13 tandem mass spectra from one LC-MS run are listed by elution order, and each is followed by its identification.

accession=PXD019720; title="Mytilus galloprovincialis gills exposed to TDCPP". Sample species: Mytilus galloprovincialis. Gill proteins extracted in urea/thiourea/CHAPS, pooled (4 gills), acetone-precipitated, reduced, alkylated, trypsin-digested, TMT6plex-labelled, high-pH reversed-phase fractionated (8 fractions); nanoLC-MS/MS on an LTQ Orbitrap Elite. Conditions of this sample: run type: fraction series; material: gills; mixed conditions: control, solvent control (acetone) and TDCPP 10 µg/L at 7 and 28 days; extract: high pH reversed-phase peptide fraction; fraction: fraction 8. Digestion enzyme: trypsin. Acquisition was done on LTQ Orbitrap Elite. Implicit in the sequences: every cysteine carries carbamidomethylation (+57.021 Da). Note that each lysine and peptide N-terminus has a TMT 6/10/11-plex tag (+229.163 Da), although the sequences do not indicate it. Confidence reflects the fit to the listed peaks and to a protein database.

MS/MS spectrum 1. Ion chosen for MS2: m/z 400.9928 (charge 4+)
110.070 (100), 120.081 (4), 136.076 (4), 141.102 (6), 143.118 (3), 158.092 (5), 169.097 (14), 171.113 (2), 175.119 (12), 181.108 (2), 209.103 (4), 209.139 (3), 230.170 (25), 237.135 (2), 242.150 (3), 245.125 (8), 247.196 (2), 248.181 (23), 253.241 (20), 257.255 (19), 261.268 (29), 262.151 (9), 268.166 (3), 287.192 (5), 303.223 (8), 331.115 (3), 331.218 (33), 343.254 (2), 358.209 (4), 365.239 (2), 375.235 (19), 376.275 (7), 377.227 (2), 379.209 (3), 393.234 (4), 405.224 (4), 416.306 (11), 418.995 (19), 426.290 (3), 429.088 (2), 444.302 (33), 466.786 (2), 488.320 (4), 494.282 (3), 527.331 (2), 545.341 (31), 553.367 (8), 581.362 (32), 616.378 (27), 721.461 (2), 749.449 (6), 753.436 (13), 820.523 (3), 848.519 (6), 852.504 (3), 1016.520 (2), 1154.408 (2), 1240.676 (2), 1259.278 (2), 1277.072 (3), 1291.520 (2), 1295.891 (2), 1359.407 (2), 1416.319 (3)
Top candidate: TLHPAVHAGILSR
Confidence in the match: high, 99%
Formula: C69[13C]4H122N21[15N]O18
Share of listed intensity explained: 72%
Peak identities: 175.12 is y1, 262.15 is y2, 375.24 is y3, 488.32 is y4, 545.34 is y5, 616.38 is y6, 753.44 is y7, 852.50 is y8, 331.22 is b1, 444.30 is b2, 581.36 is b3, 749.45 is b5, 848.52 is b6, 158.09 is y1-NH3, 245.13 is y2-NH3, 358.21 is y3-NH3, 527.33 is y5-H2O, 426.29 is b2-H2O, 303.22 is a1, 416.31 is a2, 553.37 is a3, 820.52 is a6, 141.10 is int PA-CO, 143.12 is int AV-CO, 169.10 is int PA, 171.11 is int AV, 181.11 is int HA-CO, 209.10 is int HA, 209.14 is int VH-CO, 237.14 is int VH, 242.15 is int AGI, 268.17 is int PAV, 379.21 is int AVHA, 405.22 is int HPAV, 110.07 is imm. H, 230.17 is intact tag

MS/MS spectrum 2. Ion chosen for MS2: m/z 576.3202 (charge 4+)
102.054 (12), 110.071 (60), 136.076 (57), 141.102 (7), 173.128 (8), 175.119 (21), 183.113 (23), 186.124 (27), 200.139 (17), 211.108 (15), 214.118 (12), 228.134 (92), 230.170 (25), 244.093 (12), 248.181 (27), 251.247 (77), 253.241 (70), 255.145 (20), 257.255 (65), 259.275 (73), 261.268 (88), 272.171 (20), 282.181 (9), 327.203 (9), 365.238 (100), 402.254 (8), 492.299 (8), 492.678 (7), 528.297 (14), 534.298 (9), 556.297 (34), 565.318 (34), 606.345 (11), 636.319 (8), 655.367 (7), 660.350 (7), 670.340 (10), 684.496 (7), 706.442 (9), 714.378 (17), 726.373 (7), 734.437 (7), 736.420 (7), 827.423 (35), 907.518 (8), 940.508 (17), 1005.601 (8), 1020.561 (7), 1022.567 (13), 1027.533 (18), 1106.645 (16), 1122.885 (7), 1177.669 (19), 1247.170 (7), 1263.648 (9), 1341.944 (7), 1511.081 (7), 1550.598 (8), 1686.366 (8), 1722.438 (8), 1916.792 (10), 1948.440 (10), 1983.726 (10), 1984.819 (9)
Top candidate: INVYYNEATGGKYVPR
Confidence in the match: fairly high, 90%
Formula: C100[13C]8H166N24[15N]2O29
Share of listed intensity explained: 17%
Peak identities: 175.12 is y1, 272.17 is y2, 186.12 is y3 2+, 534.30 is y4, 1005.60 is y7, 1106.65 is y8, 1177.67 is y9, 255.15 is y2-NH3, 102.05 is imm. E, 136.08 is imm. Y, 230.17 is intact tag

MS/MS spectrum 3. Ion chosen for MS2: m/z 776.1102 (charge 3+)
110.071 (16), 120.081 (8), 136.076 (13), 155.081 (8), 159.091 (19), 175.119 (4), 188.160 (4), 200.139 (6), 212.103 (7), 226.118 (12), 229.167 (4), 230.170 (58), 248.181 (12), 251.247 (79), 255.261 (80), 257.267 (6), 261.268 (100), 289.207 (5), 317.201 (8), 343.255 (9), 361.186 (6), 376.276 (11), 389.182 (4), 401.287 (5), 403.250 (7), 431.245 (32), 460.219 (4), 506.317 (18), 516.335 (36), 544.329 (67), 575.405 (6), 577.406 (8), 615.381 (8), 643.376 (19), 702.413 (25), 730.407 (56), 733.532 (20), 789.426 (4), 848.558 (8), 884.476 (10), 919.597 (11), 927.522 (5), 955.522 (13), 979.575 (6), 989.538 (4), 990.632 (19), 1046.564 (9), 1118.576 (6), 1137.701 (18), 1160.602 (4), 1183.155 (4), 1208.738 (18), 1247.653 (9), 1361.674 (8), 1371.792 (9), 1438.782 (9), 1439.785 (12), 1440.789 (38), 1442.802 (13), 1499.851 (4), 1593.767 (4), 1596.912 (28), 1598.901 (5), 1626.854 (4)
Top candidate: SNLWPGAYAFAADKK
Confidence in the match: high, 99%
Formula: C101[13C]12H171N22[15N]3O27
Share of listed intensity explained: 51%
Peak identities: 376.28 is y1, 733.53 is y2, 848.56 is y3, 919.60 is y4, 990.63 is y5, 1137.70 is y6, 1208.74 is y7, 1371.79 is y8, 1499.85 is y10, 1596.91 is y11, 317.20 is b1, 431.25 is b2, 544.33 is b3, 730.41 is b4, 884.48 is b6, 955.52 is b7, 1118.58 is b8, 289.21 is a1, 403.25 is a2, 516.34 is a3, 702.41 is a4, 927.52 is a7, 155.08 is int PG, 226.12 is int PGA, 361.19 is int AFAA, 389.18 is int PGAY, 460.22 is int PGAYA, 120.08 is imm. F, 136.08 is imm. Y, 159.09 is imm. W, 230.17 is intact tag

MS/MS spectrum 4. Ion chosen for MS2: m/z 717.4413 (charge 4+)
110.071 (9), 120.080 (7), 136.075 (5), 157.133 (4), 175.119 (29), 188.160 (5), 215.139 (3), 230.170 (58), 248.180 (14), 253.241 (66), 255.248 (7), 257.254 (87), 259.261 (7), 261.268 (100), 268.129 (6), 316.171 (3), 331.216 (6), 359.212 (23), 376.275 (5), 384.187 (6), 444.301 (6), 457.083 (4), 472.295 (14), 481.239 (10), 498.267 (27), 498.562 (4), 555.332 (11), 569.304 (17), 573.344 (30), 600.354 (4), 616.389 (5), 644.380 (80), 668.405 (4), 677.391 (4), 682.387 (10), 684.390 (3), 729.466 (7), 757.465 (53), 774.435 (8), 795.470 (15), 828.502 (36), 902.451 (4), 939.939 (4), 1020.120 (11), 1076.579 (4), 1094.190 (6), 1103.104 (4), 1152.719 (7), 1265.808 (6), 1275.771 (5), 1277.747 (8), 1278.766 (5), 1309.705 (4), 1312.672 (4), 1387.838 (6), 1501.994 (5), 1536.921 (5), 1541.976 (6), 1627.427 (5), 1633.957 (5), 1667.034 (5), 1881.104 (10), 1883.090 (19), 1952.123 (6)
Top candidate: EITALAPSTMKIKIIAPPER
Confidence in the match: high, 99%
Formula: C122[13C]12H231N28[15N]3O34S
Share of listed intensity explained: 51%
Peak identities: 175.12 is y1, 498.27 is y4, 569.30 is y5, 682.39 is y6, 795.47 is y7, 1152.72 is y8, 1265.81 is y9, 1020.12 is y14 2+, 359.21 is b1, 472.30 is b2, 573.34 is b3, 644.38 is b4, 757.47 is b5, 828.50 is b6, 384.19 is y3-NH3, 481.24 is y4-NH3, 555.33 is b3-H2O, 331.22 is a1, 444.30 is a2, 616.39 is a4, 729.47 is a5, 215.14 is int IT, 774.44 is int PSTMK, 230.17 is intact tag

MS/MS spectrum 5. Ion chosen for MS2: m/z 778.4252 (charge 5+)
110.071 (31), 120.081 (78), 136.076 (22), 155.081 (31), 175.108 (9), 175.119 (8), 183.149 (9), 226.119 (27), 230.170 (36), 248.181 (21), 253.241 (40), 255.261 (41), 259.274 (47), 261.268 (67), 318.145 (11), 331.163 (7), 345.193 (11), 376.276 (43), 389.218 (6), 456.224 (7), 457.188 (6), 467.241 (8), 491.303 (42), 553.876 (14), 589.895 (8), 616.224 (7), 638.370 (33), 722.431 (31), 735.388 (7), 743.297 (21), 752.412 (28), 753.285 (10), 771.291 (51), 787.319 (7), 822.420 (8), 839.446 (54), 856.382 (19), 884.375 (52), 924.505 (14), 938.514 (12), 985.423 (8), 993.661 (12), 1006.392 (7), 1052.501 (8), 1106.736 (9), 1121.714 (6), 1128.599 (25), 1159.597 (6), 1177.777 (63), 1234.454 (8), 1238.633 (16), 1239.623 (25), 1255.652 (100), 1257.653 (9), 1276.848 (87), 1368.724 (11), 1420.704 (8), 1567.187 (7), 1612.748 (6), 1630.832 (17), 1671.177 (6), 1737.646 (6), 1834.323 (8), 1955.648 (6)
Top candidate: GKHVILAVPGAFTPGCSMTHLPGYVSNFDK
Confidence in the match: fairly high, 90%
Formula: C169[13C]12H282N41[15N]3O46S2
Share of listed intensity explained: 54%
Peak identities: 376.28 is y1, 491.30 is y2, 638.37 is y3, 752.41 is y4, 839.45 is y5, 938.51 is y6, 1255.65 is y9, 1368.72 is y10, 993.66 is b5, 1106.74 is b6, 553.88 is b6 2+, 1177.78 is b7, 1276.85 is b8, 735.39 is y4-NH3, 822.42 is y5-NH3, 1238.63 is y9-NH3, 155.08 is int PG, 226.12 is int PGA, 318.15 is int PGY, 457.19 is int SMTH, 110.07 is imm. H, 120.08 is imm. F, 136.08 is imm. Y, 230.17 is intact tag

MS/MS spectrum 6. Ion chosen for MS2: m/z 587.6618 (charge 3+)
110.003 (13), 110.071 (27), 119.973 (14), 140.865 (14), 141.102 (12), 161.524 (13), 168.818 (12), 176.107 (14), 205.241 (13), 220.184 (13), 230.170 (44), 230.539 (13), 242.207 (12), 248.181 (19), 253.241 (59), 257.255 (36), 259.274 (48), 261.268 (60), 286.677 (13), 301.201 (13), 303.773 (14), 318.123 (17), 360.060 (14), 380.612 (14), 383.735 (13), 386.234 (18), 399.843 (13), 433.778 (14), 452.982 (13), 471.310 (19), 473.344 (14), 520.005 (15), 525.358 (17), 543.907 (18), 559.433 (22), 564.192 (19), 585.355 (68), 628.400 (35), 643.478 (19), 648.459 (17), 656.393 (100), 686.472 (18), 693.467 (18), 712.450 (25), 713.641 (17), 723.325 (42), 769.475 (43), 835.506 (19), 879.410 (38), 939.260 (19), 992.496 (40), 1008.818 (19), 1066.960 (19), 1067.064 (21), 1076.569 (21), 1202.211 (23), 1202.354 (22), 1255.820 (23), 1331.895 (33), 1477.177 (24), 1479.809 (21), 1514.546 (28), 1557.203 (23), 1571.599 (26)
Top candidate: LGANAILGVSMAVCR
Confidence in the match: fairly high, 90%
Formula: C72[13C]4H134N21[15N]O21S2
Share of listed intensity explained: 29%
Peak identities: 723.33 is y6, 879.41 is y8, 992.50 is y9, 471.31 is b3, 585.36 is b4, 656.39 is b5, 769.48 is b6, 318.12 is y2-NH3, 628.40 is a5, 230.17 is intact tag

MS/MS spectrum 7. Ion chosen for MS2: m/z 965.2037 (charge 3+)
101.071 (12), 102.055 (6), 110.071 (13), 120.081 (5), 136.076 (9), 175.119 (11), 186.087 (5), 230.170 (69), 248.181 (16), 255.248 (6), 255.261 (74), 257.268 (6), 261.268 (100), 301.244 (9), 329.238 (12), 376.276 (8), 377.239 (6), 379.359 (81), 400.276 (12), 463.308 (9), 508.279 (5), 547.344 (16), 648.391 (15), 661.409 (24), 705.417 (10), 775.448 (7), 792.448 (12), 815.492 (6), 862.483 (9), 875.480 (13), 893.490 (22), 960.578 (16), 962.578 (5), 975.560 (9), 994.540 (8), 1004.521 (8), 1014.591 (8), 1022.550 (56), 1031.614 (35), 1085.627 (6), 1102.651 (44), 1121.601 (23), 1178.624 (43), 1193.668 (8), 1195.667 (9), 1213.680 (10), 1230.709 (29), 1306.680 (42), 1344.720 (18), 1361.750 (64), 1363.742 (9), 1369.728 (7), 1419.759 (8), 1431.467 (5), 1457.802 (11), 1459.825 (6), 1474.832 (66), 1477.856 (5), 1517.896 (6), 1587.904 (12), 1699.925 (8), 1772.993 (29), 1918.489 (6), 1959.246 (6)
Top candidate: VAFTGSTEVGQIIMQAAGASNVKR
Confidence in the match: high, 99%
Formula: C120[13C]8H215N33[15N]2O38S
Share of listed intensity explained: 57%
Peak identities: 175.12 is y1, 960.58 is y7, 1031.61 is y8, 1102.65 is y9, 1230.71 is y10, 1361.75 is y11, 1474.83 is y12, 1587.90 is y13, 1772.99 is y15, 329.24 is b1, 400.28 is b2, 547.34 is b3, 648.39 is b4, 705.42 is b5, 792.45 is b6, 893.49 is b7, 1121.60 is b9, 1178.62 is b10, 1306.68 is b11, 1419.76 is b12, 815.49 is y5-NH3, 1014.59 is y8-NH3, 1085.63 is y9-NH3, 1213.68 is y10-NH3, 1344.72 is y11-NH3, 1457.80 is y12-NH3, 875.48 is b7-H2O, 1004.52 is b8-H2O, 301.24 is a1, 186.09 is int GQ, 101.07 is imm. Q, 102.06 is imm. E, 120.08 is imm. F, 230.17 is intact tag

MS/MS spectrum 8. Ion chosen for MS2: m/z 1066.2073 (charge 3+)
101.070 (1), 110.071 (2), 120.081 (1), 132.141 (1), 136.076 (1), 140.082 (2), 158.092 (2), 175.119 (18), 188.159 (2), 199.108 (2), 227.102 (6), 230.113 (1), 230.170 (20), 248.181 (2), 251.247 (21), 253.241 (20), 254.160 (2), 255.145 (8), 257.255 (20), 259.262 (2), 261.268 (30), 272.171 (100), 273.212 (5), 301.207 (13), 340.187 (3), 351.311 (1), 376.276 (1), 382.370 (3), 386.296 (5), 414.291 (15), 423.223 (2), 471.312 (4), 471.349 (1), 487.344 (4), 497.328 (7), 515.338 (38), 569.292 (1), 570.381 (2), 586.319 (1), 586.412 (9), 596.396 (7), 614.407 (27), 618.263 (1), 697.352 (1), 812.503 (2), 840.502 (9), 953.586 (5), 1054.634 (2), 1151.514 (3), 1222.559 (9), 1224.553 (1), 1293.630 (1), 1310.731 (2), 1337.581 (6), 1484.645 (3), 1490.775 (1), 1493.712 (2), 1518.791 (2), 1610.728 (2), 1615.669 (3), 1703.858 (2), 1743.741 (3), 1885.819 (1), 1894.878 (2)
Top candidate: ALTVPELTQQMFDAKNMMAACDPR
Confidence in the match: high, 99%
Formula: C131[13C]8H228N34[15N]2O41S4
Share of listed intensity explained: 67%
Peak identities: 175.12 is y1, 272.17 is y2, 618.26 is y5, 1493.71 is y11, 301.21 is b1, 414.29 is b2, 515.34 is b3, 614.41 is b4, 840.50 is b6, 953.59 is b7, 1054.63 is b8, 158.09 is y1-NH3, 254.16 is y2-H2O, 255.15 is y2-NH3, 497.33 is b3-H2O, 596.40 is b4-H2O, 273.21 is a1, 386.30 is a2, 487.34 is a3, 586.41 is a4, 812.50 is a6, 199.11 is int PE-CO, 227.10 is int PE, 230.11 is int TQ, 340.19 is int PEL, 569.29 is int PELTQ, 697.35 is int PELTQQ, 101.07 is imm. Q, 120.08 is imm. F, 230.17 is intact tag

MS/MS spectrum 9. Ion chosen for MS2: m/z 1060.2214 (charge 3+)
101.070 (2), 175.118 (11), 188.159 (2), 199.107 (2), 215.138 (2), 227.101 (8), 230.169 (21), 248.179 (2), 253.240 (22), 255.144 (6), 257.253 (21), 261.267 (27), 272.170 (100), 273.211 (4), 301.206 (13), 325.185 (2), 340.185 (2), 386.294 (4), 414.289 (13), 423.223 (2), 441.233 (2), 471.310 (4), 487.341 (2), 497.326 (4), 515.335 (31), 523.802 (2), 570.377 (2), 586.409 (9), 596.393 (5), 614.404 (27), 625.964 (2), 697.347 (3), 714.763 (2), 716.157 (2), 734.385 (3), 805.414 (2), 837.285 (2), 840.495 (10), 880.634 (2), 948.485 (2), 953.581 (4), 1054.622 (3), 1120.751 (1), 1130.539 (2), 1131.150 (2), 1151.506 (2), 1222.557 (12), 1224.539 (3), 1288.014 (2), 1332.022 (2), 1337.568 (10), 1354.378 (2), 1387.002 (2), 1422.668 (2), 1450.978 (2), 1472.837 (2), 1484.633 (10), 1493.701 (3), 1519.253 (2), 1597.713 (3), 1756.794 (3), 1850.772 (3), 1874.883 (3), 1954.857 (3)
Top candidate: ALTVPELTQQIFDAKNMMAACDPR
Confidence in the match: fairly high, 90%
Formula: C132[13C]8H230N34[15N]2O41S3
Share of listed intensity explained: 64%
Peak identities: 175.12 is y1, 272.17 is y2, 1422.67 is y10, 1493.70 is y11, 301.21 is b1, 414.29 is b2, 515.34 is b3, 614.40 is b4, 840.50 is b6, 953.58 is b7, 1054.62 is b8, 255.14 is y2-NH3, 497.33 is b3-H2O, 596.39 is b4-H2O, 273.21 is a1, 386.29 is a2, 487.34 is a3, 586.41 is a4, 199.11 is int PE-CO, 215.14 is int LT, 227.10 is int PE, 340.19 is int PEL, 441.23 is int PELT, 697.35 is int PELTQQ, 734.39 is int KNMM, 101.07 is imm. Q, 230.17 is intact tag

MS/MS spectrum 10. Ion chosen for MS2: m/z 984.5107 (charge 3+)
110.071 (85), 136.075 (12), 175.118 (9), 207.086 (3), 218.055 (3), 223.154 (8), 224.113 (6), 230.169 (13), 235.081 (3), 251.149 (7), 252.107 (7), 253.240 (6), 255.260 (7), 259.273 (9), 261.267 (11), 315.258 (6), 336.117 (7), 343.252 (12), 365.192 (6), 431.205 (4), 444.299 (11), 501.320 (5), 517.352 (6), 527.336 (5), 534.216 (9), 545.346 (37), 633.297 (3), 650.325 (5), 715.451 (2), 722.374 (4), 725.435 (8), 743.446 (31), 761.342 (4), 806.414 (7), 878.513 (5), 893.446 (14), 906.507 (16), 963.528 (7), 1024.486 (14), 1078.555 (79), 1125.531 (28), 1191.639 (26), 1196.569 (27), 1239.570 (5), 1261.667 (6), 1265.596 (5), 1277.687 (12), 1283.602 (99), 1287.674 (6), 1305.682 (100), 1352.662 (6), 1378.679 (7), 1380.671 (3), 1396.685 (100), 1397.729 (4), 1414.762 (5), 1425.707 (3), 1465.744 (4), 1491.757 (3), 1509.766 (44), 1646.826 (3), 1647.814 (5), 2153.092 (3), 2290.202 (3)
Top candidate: LTTPTYGDLNHLISATMSGVTTCLR
Confidence in the match: high, 99%
Formula: C124[13C]4H212N33[15N]O41S2
Share of listed intensity explained: 90%
Peak identities: 175.12 is y1, 650.33 is y5, 806.41 is y7, 893.45 is y8, 1024.49 is y9, 1125.53 is y10, 1196.57 is y11, 1283.60 is y12, 1396.69 is y13, 1509.77 is y14, 1646.83 is y15, 343.25 is b1, 444.30 is b2, 545.35 is b3, 743.45 is b5, 906.51 is b6, 963.53 is b7, 1078.56 is b8, 1191.64 is b9, 1305.68 is b10, 431.21 is y3-NH3, 633.30 is y5-NH3, 1265.60 is y12-H2O, 1378.68 is y13-H2O, 1491.76 is y14-H2O, 527.34 is b3-H2O, 725.44 is b5-H2O, 1287.67 is b10-H2O, 1425.71 is b11-NH3, 315.26 is a1, 517.35 is a3, 715.45 is a5, 878.51 is a6, 1277.69 is a10, 223.15 is int HL-CO, 224.11 is int NH-CO, 251.15 is int HL, 252.11 is int NH, 336.12 is int YGD, 365.19 is int LNH, 534.22 is int PTYGD, 110.07 is imm. H, 136.08 is imm. Y, 230.17 is intact tag

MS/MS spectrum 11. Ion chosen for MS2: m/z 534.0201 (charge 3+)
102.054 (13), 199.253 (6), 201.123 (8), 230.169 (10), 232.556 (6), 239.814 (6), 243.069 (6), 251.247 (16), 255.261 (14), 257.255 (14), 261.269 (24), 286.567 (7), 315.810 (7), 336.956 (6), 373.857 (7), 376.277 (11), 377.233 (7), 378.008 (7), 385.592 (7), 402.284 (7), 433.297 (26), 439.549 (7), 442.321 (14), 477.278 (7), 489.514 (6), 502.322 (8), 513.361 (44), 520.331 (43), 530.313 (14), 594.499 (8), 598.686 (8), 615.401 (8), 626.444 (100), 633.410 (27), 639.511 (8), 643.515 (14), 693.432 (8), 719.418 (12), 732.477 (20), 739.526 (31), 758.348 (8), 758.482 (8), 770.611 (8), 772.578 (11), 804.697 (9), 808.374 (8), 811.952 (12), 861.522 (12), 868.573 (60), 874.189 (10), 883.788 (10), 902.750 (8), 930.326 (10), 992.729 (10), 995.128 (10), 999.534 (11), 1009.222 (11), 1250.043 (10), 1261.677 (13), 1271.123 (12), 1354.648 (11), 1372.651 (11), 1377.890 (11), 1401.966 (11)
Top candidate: LVALIEVLSGK
Confidence in the match: high, 99%
Formula: C69[13C]8H136N14[15N]2O19
Share of listed intensity explained: 49%
Peak identities: 376.28 is y1, 433.30 is y2, 520.33 is y3, 633.41 is y4, 732.48 is y5, 861.52 is y6, 442.32 is b2, 513.36 is b3, 626.44 is b4, 739.53 is b5, 868.57 is b6, 502.32 is y3-H2O, 615.40 is y4-H2O, 201.12 is int LS, 102.05 is imm. E, 230.17 is intact tag

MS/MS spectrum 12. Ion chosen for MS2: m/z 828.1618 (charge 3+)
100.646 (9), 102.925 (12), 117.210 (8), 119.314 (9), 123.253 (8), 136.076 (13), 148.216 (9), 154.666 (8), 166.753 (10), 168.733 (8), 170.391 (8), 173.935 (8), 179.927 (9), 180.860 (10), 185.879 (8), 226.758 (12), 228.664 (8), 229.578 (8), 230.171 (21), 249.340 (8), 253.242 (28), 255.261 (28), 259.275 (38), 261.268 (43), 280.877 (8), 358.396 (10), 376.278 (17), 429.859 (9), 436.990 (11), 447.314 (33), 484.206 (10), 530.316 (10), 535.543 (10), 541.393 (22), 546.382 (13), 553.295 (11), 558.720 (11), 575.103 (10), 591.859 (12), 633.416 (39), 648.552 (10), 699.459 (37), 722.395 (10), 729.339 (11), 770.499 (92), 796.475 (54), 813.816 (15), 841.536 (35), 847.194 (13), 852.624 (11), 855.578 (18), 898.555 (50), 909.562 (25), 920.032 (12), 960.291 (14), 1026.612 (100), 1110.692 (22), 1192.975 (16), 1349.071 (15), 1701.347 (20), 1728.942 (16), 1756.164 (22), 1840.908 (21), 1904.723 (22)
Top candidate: VLVTGAAGQIAYSLLYSVAK
Confidence in the match: high, 99%
Formula: C110[13C]8H194N24[15N]2O31
Share of listed intensity explained: 45%
Peak identities: 376.28 is y1, 447.31 is y2, 546.38 is y3, 633.42 is y4, 796.48 is y5, 909.56 is y6, 541.39 is b3, 699.46 is b5, 770.50 is b6, 841.54 is b7, 898.56 is b8, 1026.61 is b9, 136.08 is imm. Y, 230.17 is intact tag

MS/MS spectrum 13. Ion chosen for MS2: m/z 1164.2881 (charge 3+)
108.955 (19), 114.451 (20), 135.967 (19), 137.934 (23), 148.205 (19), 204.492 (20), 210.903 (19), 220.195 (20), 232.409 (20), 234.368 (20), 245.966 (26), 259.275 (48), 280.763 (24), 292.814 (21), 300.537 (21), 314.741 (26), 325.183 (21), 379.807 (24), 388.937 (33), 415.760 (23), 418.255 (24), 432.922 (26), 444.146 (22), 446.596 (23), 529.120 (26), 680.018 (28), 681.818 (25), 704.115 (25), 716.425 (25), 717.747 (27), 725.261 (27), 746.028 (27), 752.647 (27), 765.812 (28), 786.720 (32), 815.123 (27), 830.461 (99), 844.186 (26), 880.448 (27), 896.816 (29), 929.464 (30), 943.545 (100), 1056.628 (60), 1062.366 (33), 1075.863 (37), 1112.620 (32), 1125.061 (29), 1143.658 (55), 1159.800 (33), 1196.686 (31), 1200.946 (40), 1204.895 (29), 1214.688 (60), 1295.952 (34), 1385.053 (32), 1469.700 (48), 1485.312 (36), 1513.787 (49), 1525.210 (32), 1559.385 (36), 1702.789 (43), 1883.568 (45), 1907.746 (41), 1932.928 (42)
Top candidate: LLEMNLLSAPQVADAILGNQMFTHYDK
Confidence in the match: fairly high, 90%
Formula: C151[13C]8H254N36[15N]2O45S2
Share of listed intensity explained: 23%
Peak identities: 1469.70 is y10, 716.43 is b4, 830.46 is b5, 943.55 is b6, 1056.63 is b7, 1143.66 is b8, 1214.69 is b9, 1196.69 is b9-H2O